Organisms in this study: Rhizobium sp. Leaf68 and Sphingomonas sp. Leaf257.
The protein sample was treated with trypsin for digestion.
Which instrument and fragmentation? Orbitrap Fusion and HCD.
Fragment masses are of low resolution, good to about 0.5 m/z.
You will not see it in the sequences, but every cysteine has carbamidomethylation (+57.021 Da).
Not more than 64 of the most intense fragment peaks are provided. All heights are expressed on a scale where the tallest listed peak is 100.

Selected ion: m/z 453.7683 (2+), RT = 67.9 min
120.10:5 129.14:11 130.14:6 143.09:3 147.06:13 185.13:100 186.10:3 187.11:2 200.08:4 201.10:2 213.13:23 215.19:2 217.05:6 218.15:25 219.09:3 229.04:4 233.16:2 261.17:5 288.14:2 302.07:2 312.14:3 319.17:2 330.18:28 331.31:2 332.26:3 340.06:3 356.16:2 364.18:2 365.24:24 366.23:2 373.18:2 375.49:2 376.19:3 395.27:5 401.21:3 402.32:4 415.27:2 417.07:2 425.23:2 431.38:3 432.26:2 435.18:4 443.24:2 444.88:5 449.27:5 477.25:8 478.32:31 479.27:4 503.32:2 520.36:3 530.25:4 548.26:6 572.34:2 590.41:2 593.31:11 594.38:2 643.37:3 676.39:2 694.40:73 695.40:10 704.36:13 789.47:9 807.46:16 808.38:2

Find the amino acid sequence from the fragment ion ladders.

Precursor m/z 453.7683, charge 2+, neutral mass 905.522 Da.

y series, read from the C-terminus, beginning at water plus a proton (19.018):
y1 147.06: +128.04 = K/Q
y2 218.15: +71.09 = A
y3 365.24: +147.09 = F
y4 478.32: +113.08 = L/I
y5 593.31: +114.99 = D
y6 694.40: +101.09 = T
y7 807.46: +113.06 = L/I
Spacing between the final y ion and MH+: 99.07 = V

So the match is VLTDLFAK, and its mass works out to 905.522 Da. The mass differences alone cannot distinguish L from I or K from Q.

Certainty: 99%
Marked peaks: 185.13 a2, 694.40 y6, 478.32 y4, 218.15 y2, 365.24 y3, 213.13 b2, 807.46 y7, 147.06 y1, 593.31 y5, 129.14 y1-18, 695.40 y6 isotope, 789.47 y7-18, 120.10 imm F, 479.27 y4 isotope, 401.21 a4, 808.38 y7 isotope, 676.39 y6-18, 594.38 y5 isotope, 366.23 y3 isotope